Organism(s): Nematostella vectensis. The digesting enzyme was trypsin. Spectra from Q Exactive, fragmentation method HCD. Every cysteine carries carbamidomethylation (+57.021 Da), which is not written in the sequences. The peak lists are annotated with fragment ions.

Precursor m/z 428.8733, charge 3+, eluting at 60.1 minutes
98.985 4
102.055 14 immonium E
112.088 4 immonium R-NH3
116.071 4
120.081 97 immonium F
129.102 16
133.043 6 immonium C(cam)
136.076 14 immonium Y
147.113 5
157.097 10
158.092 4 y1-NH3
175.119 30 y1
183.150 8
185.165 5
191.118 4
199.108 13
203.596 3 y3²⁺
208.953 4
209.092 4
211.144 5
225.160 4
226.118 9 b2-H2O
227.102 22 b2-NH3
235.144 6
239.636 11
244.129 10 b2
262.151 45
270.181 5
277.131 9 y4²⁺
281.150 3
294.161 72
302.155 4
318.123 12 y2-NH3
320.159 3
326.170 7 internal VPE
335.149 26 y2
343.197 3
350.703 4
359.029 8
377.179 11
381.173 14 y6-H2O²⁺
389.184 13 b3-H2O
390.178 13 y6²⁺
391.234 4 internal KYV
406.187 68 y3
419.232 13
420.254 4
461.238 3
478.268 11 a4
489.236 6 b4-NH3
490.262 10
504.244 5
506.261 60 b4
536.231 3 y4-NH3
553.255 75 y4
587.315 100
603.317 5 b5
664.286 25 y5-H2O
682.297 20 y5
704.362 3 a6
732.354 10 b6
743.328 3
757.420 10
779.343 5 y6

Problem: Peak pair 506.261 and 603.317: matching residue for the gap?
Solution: Observed difference: 97.056. Matching residue: proline (P). Residue mass: 97.053.

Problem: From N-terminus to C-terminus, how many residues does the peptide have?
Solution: 10 amino acid residues.

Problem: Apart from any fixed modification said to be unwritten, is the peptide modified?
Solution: The answer is no.

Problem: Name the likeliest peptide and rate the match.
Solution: DKYVPEFACR
P(correct): 0.99